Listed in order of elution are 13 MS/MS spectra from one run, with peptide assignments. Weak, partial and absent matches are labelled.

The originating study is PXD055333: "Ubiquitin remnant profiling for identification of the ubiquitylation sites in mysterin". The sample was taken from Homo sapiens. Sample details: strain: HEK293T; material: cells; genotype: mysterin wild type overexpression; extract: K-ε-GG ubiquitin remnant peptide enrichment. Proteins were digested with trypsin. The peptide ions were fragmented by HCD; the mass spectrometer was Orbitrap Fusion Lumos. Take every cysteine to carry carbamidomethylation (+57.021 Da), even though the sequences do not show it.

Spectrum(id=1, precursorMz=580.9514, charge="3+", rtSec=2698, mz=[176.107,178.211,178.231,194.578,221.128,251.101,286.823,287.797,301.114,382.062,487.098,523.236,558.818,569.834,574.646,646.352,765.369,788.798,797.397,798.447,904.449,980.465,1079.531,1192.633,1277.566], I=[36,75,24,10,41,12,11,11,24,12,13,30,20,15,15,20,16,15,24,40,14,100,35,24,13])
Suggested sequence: FTDGQLVSQK[GG]SDSSK
Match confidence: 90%
Explained peaks:
ion	m/z
a(2)	221.128
int DGQ	301.114
y(5)	523.236
y(6)	765.369
y(14)++	797.397
y(8)	980.465
y(9)	1079.531
y(10)	1192.633

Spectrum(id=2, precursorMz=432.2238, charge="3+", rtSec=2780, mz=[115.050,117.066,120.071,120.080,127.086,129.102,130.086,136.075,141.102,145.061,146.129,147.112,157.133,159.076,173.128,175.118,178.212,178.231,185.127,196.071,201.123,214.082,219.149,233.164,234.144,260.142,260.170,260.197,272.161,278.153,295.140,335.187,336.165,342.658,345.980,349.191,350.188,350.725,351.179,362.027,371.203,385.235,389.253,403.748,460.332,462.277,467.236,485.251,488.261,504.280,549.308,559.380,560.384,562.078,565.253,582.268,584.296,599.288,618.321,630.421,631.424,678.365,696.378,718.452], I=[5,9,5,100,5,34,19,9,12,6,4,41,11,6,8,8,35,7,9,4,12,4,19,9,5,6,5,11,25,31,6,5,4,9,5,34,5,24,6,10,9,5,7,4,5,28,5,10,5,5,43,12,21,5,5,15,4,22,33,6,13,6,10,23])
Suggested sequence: K[GG]QNNFSLAMK
Match confidence: 99%
Explained peaks:
ion	m/z
imm F	120.080
y(1)-H2O	129.102
y(1)-NH3	130.086
y(1)	147.112
int LA-CO	157.133
int SL-CO	173.128
int LA	185.127
int SL	201.123
y(2)-H2O	260.142
int SLA	272.161
y(2)	278.153
y(3)	349.191
b(2)	371.203
y(4)	462.277
b(3)-H2O	467.236
b(3)	485.251
y(5)	549.308
b(4)-NH3	582.268
b(4)	599.288
y(6)-H2O	678.365
y(6)	696.378

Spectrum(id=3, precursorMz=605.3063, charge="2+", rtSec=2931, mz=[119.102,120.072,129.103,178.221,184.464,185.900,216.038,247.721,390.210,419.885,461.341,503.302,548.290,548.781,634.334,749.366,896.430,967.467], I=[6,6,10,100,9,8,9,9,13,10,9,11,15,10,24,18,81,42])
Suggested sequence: K[GG]AFDMISQR
Match confidence: 99%
Explained peaks:
ion	m/z
y(3)	390.210
y(5)	634.334
y(6)	749.366
y(7)	896.430
y(8)	967.467

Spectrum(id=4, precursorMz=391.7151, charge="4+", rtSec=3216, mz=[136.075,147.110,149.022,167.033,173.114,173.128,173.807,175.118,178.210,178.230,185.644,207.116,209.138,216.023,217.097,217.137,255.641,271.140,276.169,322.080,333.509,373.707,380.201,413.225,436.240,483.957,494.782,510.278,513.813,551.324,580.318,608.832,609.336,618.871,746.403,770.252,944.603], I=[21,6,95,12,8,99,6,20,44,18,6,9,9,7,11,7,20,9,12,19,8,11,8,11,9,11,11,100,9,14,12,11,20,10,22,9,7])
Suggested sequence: SIFDLK[GG]HVPHTR
Match confidence: 99%
Explained peaks:
ion	m/z
a(2)	173.128
y(1)	175.118
y(3)++	207.116
y(4)++	255.641
y(2)	276.169
y(6)++	373.707
int K[GG]H	380.201
y(3)	413.225
y(7)++	494.782
y(4)	510.278
y(8)++	551.324
y(9)++	608.832
y(5)	609.336
y(6)	746.403

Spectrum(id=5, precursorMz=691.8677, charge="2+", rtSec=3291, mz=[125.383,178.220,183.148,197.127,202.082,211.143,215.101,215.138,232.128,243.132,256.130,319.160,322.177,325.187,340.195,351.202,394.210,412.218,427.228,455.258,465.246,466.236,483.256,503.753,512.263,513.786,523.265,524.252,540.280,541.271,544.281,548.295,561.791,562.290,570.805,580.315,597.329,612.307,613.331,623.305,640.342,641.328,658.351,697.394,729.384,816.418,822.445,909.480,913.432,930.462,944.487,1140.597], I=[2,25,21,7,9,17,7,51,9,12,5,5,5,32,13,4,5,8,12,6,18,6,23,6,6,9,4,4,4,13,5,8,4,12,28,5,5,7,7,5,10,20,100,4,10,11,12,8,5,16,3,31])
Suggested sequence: EIPLNSAPK[GG]SNV
Match confidence: 99%
Explained peaks:
ion	m/z
int IP-CO	183.148
int NS	202.082
int IP	211.143
y(2)-NH3	215.101
a(2)	215.138
y(2)	232.128
b(2)	243.132
int SAP	256.130
y(3)	319.160
b(3)-H2O	322.177
int PLN	325.187
int PK[GG]	340.195
int PLNS	412.218
int PK[GG]S	427.228
int PLNSA	483.256
int PK[GG]SN	541.271
y(10)-H2O++	561.791
y(10)-NH3++	562.290
y(10)++	570.805
y(5)-H2O	640.342
y(5)-NH3	641.328
y(5)	658.351
y(6)	729.384
y(7)	816.418
y(8)-NH3	913.432
y(8)	930.462
y(10)	1140.597

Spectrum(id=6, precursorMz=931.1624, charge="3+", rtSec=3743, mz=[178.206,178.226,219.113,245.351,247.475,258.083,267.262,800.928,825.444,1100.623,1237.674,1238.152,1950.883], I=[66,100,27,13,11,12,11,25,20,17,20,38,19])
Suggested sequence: FAVPTYAAK[GG]QPQQFPSRPPPPQPK
Match confidence: 60%
Explained peaks:
ion	m/z
b(2)	219.113
y(14)++	800.928
y(10)	1100.623
y(21)++	1237.674

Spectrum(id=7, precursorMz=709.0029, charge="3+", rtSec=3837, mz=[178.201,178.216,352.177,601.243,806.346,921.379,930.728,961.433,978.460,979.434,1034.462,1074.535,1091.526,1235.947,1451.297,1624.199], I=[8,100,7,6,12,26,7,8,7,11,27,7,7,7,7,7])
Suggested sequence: QDTK[GG]YDLILDEQAEDSK
Match confidence: 90%
Explained peaks:
ion	m/z
y(7)	806.346
y(8)	921.379
b(7)-NH3	961.433
b(7)	978.460
y(9)	1034.462
b(8)	1091.526

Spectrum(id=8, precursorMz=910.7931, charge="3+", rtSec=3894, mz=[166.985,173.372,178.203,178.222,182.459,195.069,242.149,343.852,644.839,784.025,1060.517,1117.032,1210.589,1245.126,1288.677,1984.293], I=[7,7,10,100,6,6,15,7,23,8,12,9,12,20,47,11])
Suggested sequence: IQAGEIGEMK[GG]DGVPEGAQLQGPVHR
Match confidence: 60%
Explained peaks:
ion	m/z
b(2)	242.149
y(12)++	644.839
y(23)++	1245.126
y(12)	1288.677

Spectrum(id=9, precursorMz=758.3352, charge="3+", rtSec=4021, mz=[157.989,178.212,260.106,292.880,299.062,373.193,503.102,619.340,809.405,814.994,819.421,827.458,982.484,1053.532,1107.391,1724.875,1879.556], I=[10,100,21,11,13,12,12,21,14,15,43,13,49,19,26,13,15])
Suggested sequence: MQMLEDEDDLAYAETEK[GG]K
Match confidence: 85%
Explained peaks:
ion	m/z
b(2)	260.106
int QML	373.193
y(4)	619.340
y(6)	819.421
y(7)	982.484
b(9)	1107.391

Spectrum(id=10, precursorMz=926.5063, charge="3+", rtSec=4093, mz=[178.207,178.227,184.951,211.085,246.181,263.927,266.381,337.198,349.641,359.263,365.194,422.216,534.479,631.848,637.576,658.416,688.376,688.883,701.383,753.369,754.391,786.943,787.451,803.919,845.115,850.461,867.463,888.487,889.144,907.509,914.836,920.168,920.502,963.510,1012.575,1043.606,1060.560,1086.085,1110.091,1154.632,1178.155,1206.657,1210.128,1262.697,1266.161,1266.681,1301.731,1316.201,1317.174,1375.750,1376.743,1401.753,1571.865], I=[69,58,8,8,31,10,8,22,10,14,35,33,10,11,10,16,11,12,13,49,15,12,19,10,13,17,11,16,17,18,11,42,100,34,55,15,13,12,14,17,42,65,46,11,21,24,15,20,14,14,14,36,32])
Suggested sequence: QNSKTAKNAFPTLSPM[Oxidation]VVM[Oxidation]KNVLVK
Match confidence: 60%
Explained peaks:
ion	m/z
y(2)	246.181
y(3)	359.263
y(12)++	688.883
b(13)++	701.383
y(14)-H2O++	786.943
y(14)-NH3++	787.451
prec-H2O+++	920.502
b(22)++	1210.128
b(23)++	1266.681
b(24)++	1316.201
y(12)	1376.743
b(13)	1401.753

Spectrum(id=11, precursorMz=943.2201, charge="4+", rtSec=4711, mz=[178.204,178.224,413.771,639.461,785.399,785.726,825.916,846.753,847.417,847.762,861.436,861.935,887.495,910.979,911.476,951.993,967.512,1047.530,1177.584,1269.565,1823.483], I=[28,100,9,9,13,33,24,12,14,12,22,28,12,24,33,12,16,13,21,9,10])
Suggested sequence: AVEFK[GG]VVETDPSPYCIVAPDTVIHCEGEPIKR
Match confidence: 90%
Explained peaks:
ion	m/z
y(20)+++	785.399
y(14)++	825.916
y(22)+++	846.753
y(15)++	861.436
y(15)++ isotope	861.935
b(7)	887.495
y(16)++	910.979
y(16)++ isotope	911.476
y(17)++	967.512
y(18)++	1047.530
y(20)++	1177.584

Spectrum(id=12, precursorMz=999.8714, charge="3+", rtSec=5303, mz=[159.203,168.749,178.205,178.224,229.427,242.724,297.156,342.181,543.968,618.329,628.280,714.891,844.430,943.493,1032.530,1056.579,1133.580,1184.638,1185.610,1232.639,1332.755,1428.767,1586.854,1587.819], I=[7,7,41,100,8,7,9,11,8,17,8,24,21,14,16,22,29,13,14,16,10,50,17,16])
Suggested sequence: LPMLYPEVIQQVSAPVVTSTTQEK[GG]PK
Match confidence: 85%
Explained peaks:
ion	m/z
b(3)	342.181
b(5)	618.329
y(12)++	714.891
b(7)	844.430
b(8)	943.493
y(8)	1032.530
b(9)	1056.579
y(9)	1133.580
b(10)	1184.638
y(10)	1232.639
y(12)	1428.767
y(14)	1586.854

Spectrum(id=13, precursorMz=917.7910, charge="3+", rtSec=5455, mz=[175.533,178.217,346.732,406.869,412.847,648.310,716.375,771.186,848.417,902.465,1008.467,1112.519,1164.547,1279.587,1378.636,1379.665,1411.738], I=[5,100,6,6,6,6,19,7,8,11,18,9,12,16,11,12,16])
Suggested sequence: QATGGAAK[GG]VSQFLVDGVCTVANCVGK
Match confidence: 60%
Explained peaks:
ion	m/z
y(6)	648.310
y(8)	848.417
y(9)	1008.467
y(11)	1164.547
y(12)	1279.587
y(13)	1378.636